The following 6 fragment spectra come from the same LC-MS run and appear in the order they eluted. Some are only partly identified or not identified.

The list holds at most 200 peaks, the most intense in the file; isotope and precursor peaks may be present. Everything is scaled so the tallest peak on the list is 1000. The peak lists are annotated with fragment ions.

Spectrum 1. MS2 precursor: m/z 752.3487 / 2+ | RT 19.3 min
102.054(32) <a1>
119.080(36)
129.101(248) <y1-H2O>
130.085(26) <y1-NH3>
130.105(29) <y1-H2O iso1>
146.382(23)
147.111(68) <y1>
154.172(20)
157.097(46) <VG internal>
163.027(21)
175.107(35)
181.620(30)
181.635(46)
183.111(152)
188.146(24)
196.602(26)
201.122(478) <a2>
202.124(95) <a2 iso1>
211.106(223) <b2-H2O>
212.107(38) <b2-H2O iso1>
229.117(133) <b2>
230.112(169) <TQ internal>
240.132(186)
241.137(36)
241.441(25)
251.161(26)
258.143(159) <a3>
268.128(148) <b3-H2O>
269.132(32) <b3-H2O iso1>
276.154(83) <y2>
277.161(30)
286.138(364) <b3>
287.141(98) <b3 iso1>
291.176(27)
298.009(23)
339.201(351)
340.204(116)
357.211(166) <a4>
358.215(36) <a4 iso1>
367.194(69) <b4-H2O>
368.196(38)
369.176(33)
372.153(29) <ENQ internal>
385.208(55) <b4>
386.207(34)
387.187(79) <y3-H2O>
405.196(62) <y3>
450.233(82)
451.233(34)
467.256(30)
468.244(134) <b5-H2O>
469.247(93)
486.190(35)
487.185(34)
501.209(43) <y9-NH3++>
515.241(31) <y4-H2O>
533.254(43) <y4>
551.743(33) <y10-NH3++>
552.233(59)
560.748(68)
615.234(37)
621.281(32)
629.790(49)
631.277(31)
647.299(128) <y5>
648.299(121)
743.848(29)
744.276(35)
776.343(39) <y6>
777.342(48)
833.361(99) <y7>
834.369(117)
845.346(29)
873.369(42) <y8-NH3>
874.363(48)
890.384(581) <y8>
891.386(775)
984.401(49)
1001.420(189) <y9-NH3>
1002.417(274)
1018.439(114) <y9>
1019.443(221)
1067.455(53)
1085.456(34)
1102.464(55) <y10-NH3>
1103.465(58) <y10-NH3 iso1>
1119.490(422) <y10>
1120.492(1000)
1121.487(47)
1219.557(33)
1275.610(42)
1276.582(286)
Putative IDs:
  EVGVTQGGENQEEK [firm, 99%]
Monoisotopic mass: 1502.6849 Da
Bond coverage: 12 of 13
Observed mass: 1502.683 Da
Termini: one end was not made by the enzyme

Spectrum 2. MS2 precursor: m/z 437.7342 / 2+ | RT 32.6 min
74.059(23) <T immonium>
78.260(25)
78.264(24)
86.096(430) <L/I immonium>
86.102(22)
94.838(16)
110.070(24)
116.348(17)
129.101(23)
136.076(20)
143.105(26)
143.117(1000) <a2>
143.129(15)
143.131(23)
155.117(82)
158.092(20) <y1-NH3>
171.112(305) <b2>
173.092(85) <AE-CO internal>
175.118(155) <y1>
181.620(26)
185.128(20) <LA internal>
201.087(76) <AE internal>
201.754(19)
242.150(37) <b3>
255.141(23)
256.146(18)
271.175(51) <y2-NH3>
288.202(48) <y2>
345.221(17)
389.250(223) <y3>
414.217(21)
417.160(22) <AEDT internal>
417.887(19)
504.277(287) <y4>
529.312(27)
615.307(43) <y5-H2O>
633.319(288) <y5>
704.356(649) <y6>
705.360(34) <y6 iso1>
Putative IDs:
  GLAEDTLR [firm, 99%]
Monoisotopic mass: 873.4556 Da
Bond coverage: 6 of 7
Observed mass: 873.454 Da
Termini: one end was not made by the enzyme

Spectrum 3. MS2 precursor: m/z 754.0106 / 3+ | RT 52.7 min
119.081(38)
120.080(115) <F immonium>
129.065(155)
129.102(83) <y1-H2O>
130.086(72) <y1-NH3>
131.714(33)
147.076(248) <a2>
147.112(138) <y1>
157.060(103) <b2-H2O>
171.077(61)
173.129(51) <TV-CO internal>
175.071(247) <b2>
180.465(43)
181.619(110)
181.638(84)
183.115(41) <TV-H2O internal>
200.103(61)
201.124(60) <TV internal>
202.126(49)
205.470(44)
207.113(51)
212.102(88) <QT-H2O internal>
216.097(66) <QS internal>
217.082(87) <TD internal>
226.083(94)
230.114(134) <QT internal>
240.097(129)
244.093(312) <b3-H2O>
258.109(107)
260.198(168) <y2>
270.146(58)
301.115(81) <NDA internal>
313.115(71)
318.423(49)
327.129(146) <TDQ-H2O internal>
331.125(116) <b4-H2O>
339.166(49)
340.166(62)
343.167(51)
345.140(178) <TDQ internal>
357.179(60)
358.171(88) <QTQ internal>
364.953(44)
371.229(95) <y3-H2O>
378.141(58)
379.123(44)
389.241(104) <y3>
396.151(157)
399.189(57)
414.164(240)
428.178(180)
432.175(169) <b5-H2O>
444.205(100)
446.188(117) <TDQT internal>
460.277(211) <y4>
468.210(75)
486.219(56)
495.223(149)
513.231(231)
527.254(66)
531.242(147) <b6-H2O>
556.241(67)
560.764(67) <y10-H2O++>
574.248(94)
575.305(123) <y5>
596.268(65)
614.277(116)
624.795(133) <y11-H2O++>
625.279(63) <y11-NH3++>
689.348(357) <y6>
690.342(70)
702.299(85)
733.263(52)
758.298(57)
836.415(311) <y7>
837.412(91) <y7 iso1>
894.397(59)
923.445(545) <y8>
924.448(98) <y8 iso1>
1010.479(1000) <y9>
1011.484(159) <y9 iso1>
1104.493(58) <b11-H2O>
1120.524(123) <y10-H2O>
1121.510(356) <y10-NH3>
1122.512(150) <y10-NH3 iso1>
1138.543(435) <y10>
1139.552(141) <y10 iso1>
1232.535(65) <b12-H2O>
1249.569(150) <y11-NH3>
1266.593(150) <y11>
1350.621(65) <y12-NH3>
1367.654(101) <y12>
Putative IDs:
  SSSSTVTDQTQQSSFNDAELK [firm, 99%]
Monoisotopic mass: 2259.0139 Da
Bond coverage: 13 of 20
Observed mass: 2259.010 Da
Termini: one end was not made by the enzyme

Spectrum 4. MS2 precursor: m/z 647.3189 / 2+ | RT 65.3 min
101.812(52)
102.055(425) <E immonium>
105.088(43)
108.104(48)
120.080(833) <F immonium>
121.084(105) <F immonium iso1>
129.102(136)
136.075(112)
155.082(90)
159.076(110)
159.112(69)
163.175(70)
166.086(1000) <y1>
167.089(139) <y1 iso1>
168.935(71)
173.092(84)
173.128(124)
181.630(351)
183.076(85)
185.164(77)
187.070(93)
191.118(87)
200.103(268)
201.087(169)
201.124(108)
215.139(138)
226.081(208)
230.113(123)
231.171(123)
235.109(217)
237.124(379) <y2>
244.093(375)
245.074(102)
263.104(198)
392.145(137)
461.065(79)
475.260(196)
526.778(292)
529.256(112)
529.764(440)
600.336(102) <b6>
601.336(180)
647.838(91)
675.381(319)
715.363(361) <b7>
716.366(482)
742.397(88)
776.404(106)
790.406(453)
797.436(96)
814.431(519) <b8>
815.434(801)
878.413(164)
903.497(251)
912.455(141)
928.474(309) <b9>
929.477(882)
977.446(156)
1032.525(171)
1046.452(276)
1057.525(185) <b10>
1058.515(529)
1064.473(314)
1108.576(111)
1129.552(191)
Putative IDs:
  KGLTAEDVNEAF [firm, 99%]
Monoisotopic mass: 1292.6248 Da
Bond coverage: 6 of 11
Observed mass: 1292.623 Da
Termini: one end was not made by the enzyme

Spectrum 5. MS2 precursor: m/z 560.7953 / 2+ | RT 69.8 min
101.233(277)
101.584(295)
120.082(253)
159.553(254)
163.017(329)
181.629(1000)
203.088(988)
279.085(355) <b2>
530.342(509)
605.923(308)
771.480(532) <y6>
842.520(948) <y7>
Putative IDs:
  MM[Oxidation]AQIEILR [speculative, 30%]
  M[Oxidation]MAQIEILR [speculative, 20%]
  anything else [tentative, 50%]
Same sequence; the site is what is uncertain.
Observed mass: 1119.576 Da

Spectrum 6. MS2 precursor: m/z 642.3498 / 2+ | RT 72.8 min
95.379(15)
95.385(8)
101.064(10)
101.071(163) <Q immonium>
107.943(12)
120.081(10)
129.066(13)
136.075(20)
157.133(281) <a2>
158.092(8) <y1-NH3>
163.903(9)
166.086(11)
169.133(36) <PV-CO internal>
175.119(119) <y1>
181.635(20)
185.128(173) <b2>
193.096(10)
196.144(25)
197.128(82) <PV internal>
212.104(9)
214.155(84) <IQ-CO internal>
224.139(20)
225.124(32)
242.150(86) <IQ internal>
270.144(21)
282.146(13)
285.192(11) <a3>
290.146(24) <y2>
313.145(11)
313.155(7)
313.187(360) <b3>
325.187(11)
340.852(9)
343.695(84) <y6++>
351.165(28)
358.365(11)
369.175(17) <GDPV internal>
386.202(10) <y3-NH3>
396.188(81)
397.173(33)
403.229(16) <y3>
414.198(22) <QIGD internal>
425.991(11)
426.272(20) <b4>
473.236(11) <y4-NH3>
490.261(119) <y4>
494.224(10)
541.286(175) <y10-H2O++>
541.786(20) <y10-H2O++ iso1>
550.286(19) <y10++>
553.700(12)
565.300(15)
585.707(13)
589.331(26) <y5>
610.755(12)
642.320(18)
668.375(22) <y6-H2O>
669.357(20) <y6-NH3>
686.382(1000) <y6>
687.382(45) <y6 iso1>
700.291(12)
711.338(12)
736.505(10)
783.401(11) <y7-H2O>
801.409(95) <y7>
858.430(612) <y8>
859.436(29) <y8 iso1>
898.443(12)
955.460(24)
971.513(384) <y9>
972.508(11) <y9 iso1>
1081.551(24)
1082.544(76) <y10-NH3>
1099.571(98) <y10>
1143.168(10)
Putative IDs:
  AIQIGDPVSIDR [firm, 99%]
Monoisotopic mass: 1282.6881 Da
Bond coverage: 10 of 11
Observed mass: 1282.685 Da
Termini: one end was not made by the enzyme

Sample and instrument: Sample species: Arabidopsis thaliana. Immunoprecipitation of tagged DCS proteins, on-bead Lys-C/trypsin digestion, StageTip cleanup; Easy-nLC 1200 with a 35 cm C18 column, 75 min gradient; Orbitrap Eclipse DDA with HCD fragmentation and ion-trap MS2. Sample conditions: genotype: DCS1 overexpression (YFP tag); treatment: immunoprecipitation bait DCS1 (YFP tag). The proteins had been digested by trypsin. Fragmentation method: HCD.